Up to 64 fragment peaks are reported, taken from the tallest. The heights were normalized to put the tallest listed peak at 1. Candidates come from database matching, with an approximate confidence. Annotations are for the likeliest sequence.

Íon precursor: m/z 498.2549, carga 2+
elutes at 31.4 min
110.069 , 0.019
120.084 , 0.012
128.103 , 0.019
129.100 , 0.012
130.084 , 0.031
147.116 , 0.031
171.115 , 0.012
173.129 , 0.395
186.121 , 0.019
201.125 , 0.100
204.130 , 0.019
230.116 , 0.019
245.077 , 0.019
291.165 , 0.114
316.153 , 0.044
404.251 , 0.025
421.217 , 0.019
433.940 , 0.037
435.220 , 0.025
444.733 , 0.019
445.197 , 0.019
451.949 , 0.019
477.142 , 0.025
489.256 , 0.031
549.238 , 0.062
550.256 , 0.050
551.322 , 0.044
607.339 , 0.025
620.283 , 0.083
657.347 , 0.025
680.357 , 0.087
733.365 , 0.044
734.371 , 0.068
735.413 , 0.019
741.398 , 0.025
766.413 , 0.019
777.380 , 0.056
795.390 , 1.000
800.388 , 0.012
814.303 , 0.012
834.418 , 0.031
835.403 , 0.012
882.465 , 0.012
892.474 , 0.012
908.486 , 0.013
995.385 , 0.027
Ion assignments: 204.130 (y2+ +GK); 291.165 (y3+ +S); 404.251 (y4+ +L); 551.322 (y5+ +F); 680.357 (y6+ +E); 795.390 (y7+ +D); 908.486 (y8+ +L); 201.125 (b2+ +SL); 316.153 (b3+ +D); 445.197 (b4+ +E); 130.084 (y1-NH3+); 777.380 (y7-H2O+); 173.129 (a2+); 489.256 (parent-H2O++); 245.077 (internal DE)
Peptide matches:
1. SLDEFLSGK, confident
Molecular formula: C44H70N10O16 | Calculated mass: 994.4971 Da | Cleavages seen: 7 of 8 | Observed mass: 994.495 Da | Order taken from the database: G8-K9

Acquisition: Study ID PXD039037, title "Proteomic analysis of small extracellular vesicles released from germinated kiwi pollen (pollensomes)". Sample species: Actinidia chinensis. Experimental condition: material: extracellular vesicles from pollen; treatment: germinated pollen; medium: germination medium (10% sucrose, boric acid, calcium nitrate). The digestion used trypsin. Spectra from TripleTOF 6600.